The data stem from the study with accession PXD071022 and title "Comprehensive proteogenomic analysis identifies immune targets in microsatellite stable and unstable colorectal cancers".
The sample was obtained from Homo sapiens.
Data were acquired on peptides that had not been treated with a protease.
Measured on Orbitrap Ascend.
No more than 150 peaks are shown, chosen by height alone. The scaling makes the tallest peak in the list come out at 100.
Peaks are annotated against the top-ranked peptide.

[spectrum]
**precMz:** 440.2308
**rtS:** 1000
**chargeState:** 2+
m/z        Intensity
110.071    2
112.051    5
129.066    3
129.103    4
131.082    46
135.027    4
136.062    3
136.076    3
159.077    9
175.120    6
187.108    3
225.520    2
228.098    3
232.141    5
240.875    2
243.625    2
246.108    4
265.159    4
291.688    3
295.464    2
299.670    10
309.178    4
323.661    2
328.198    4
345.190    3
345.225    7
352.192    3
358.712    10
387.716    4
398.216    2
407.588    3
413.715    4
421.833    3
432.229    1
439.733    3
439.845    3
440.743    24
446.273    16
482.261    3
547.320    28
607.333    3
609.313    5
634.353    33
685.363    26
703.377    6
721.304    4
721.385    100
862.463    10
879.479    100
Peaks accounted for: 175.120 y(1); 232.141 y(2); 345.225 y(3); 446.273 y(4); 547.320 y(5); 634.353 y(6); 721.385 y(7); 159.077 b(2); 246.108 b(3); 328.198 y(3)-NH3; 265.159 y(5)-H2O²⁺; 703.377 y(7)-H2O; 352.192 y(7)-H2O²⁺; 228.098 b(3)-H2O; 131.082 a(2)
Best match: SASSTTLGR [99%]
Chemical formula: C34H62N12O15
Mass error: +1.5 ppm
Cleavages seen: 7 of 8
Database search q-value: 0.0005
From protein: Mucin-12 (MUC12, Q9UKN1)
Species: Homo sapiens
Precursor neutral mass: 878.447 Da
Order not fixed by the main ion series: S1-A2